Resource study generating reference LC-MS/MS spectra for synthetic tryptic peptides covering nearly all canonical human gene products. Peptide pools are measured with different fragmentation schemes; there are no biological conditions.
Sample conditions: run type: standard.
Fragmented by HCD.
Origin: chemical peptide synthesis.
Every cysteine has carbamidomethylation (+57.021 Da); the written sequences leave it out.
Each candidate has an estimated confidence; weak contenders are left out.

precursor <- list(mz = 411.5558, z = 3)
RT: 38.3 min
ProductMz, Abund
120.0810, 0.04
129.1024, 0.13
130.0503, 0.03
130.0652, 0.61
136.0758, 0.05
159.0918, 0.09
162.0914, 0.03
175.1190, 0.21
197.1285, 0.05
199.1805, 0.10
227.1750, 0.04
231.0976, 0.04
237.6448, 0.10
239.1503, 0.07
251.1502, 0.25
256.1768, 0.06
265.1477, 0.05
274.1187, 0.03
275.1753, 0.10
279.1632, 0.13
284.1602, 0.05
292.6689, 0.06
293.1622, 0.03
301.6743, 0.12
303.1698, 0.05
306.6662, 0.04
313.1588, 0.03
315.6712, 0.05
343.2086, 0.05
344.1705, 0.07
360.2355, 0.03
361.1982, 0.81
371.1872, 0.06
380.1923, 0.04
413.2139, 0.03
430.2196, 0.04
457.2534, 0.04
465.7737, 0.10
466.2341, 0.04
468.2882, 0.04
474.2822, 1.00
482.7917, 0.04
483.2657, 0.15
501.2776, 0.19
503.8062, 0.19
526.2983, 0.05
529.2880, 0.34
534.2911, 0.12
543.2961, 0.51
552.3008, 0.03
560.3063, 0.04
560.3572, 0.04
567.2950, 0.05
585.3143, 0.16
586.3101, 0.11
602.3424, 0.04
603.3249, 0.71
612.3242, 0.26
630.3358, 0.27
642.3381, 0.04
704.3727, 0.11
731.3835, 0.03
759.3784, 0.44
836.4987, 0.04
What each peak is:
120.08,b2-NH3++
159.09,immonium W
175.12,y1
231.10,TE internal
237.64,y3++
239.15,b2-NH3
256.18,b2
265.15,b4++
274.12,SW internal
293.16,y4-H2O++
306.67,b5-H2O++
315.67,b5++
343.21,b3
344.17,y2-NH3
361.20,y2
371.19,b6-H2O++
380.19,b6++
430.22,RSW internal
457.25,y3-NH3
474.28,y3
529.29,b4
567.30,y8++
585.31,y4-H2O
602.34,a5
603.32,y4
612.32,b5-H2O
630.34,b5
704.37,y5
731.38,a6
759.38,b6
Likeliest peptide: VRSWTEIWR [firm]
Modified residues: none | Elemental formula: C57H85N17O14 | Share of listed intensity explained: 60% | Bonds covered: 8 of 8 | Precursor neutral mass: 1231.646 Da | Order not shown by the fragments: none